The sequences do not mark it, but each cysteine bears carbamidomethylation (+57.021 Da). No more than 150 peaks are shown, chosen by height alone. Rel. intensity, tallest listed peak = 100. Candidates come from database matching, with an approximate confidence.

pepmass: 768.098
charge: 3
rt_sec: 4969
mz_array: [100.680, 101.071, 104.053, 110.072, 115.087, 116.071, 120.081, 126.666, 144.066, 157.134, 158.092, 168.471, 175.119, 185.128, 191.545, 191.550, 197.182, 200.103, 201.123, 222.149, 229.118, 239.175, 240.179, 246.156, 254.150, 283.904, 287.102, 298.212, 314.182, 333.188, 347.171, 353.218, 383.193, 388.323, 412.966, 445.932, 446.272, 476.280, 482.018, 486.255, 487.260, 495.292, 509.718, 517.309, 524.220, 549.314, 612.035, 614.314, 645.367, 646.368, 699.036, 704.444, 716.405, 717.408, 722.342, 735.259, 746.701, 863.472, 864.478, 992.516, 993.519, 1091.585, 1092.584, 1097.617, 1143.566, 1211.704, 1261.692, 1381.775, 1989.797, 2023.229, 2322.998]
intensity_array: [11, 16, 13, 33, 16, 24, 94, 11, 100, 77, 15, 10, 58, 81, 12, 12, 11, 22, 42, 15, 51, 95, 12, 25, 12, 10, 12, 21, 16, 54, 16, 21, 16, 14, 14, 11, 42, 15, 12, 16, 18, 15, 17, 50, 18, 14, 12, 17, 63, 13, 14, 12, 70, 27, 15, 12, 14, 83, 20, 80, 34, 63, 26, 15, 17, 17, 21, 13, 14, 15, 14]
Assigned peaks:
* 175.12 = y1
* 246.16 = y2
* 333.19 = y3
* 446.27 = y4
* 517.31 = y5
* 645.37 = y6
* 716.41 = y7
* 863.47 = y8
* 992.52 = y9
* 1091.59 = y10
* 1261.69 = y12
* 1211.70 = b12
* 158.09 = y1-NH3
* 314.18 = y6-H2O++
* 157.13 = internal AL-CO
* 185.13 = internal AL
* 200.10 = internal AQ
* 201.12 = internal LS
* 229.12 = internal VE
* 298.21 = internal ALL
* 347.17 = internal FAQ
* 101.07 = immonium Q
* 120.08 = immonium F
* 646.37 = y6 M+1
* 717.41 = y7 M+1
* 864.48 = y8 M+1
* 993.52 = y9 M+1
* 1092.58 = y10 M+1
Suggested sequence: RALLSVSDKAGIVEFAQALSAR
Confidence: confident
Chemical formula: C101H172N30O31
Cleavages seen: 11 of 21
From protein: Bifunctional purine biosynthesis protein PurH (purH, Q8X611)
Protein positions: 9-30
Taxon: Escherichia coli
Order taken from the database: R1-A10, G11-I12

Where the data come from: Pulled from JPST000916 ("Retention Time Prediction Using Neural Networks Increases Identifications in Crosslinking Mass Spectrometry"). The sample comes from Escherichia coli. Sample conditions: strain: K-12 BW25113; material: cell lysate (soluble high molecular weight proteome); treatment: crosslinked with disuccinimidyl suberate; extract: SEC fractions pooled, SCX and hSAX fractionation; fraction: SCX 18, hSAX 10. Digestion protease: trypsin. Run on Q Exactive.